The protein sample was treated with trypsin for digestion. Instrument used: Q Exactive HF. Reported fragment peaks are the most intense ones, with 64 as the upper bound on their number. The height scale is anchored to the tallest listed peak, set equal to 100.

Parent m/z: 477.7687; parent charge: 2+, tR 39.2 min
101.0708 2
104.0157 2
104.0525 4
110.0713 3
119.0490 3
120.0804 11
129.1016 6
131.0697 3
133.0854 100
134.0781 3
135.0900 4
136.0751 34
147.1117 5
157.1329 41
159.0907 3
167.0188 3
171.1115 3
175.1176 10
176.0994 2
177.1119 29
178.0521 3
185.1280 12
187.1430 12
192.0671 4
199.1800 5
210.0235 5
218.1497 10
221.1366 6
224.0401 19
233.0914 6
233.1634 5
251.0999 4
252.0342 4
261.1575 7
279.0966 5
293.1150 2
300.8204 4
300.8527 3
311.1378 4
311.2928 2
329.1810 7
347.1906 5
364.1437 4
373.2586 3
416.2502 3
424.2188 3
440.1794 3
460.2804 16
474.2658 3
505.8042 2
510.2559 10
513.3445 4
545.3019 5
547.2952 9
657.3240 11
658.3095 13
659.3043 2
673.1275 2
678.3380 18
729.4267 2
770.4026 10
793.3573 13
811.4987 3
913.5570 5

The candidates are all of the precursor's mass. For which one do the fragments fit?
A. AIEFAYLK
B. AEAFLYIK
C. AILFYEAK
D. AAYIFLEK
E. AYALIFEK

Answer: C
Matched b and y ions by option: 3 for A, 1 for B, 7 for C, 1 for D and 1 for E.

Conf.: 0.99
Ions assigned:
imm(F) 120.0804
y1-18 129.1016
imm(Y) 136.0751
y1 147.1117
a2 157.1329
b2 185.1280
y2 218.1497
y3-18 329.1810
y3 347.1906
int LFY 424.2188
int FYE 440.1794
y4 510.2559
y5 657.3240
y6 770.4026